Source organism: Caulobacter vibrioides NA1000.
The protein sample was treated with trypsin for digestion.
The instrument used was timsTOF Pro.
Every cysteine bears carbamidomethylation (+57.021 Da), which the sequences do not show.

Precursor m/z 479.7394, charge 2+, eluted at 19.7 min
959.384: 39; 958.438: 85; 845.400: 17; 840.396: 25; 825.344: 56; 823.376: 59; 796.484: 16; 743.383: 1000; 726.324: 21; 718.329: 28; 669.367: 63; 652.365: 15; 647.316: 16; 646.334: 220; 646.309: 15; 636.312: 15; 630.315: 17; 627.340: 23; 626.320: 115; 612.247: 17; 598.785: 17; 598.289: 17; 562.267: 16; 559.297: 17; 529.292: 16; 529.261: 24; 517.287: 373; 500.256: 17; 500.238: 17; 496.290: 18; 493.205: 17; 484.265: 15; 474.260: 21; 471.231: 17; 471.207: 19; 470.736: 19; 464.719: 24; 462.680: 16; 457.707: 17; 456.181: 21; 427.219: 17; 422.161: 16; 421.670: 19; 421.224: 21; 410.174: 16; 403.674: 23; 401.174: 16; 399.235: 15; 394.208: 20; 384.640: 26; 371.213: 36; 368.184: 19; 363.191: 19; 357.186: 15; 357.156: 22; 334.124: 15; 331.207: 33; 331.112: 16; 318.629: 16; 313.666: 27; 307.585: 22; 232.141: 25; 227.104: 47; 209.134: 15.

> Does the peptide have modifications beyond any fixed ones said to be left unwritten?
No, none.

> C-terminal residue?
Arginine (R)

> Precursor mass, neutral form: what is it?
It comes to 957.464 Da, via (m/z − 1.00728) × 2.

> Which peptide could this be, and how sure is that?
TNPEWVGR - confident

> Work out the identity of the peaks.
227.104: int. PE; 232.141: y2; 331.207: y3; 363.191: y6-H2O^2+; 470.736: p-H2O^2+; 471.231: p-NH3^2+; 500.256: y4-NH3; 517.287: y4; 646.334: y5; 743.383: y6; 840.396: y7-NH3

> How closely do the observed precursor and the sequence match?
The theoretical value, m/z 479.7407, yields a relative error of -2.7 ppm.

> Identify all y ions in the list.
y2, y3, y4, y5 and y6.

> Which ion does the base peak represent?
m/z: 743.383 | Ion: y6 | Description: the last 6 residues (PEWVGR), charge 1+